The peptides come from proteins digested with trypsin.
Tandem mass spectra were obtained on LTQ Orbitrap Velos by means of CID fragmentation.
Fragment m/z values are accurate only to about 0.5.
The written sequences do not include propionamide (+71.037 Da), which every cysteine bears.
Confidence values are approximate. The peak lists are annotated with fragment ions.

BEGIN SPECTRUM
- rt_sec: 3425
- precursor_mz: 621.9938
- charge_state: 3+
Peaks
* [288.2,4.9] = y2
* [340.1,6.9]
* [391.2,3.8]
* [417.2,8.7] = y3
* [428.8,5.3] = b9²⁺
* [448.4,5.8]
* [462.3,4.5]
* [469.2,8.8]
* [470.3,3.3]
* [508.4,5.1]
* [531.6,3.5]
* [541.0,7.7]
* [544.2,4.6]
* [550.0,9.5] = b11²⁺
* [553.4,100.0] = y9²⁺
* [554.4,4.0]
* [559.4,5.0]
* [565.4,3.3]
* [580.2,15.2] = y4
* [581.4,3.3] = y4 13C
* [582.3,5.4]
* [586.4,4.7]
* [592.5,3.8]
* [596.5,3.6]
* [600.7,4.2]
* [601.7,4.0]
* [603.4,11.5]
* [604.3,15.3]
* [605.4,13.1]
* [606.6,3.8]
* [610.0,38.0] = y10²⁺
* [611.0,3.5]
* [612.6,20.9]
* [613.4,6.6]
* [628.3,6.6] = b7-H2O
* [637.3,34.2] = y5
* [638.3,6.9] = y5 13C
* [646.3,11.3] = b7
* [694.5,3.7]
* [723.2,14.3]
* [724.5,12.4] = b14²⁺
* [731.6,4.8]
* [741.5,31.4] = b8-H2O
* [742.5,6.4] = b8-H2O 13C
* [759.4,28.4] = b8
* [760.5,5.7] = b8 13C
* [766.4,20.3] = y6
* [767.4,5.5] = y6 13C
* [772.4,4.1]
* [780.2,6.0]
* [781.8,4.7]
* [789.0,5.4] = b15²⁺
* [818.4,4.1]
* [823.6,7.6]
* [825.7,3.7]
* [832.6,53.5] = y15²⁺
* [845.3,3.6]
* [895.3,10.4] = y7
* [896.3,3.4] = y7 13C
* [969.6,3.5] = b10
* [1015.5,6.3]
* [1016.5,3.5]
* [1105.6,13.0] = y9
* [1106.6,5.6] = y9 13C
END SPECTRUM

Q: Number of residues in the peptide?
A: Length: 17 residues.

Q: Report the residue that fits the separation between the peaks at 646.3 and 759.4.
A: Observed 113.1, residue mass 113.1, matched to leucine or isoleucine (L/I).

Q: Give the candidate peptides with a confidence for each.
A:
1. TVTTGSVLPLEEGYELR [98%]

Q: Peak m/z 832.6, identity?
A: At m/z 832.6 the ion is y15²⁺, which denotes the last 15 residues (TTGSVLPLEEGYELR), charge 2+.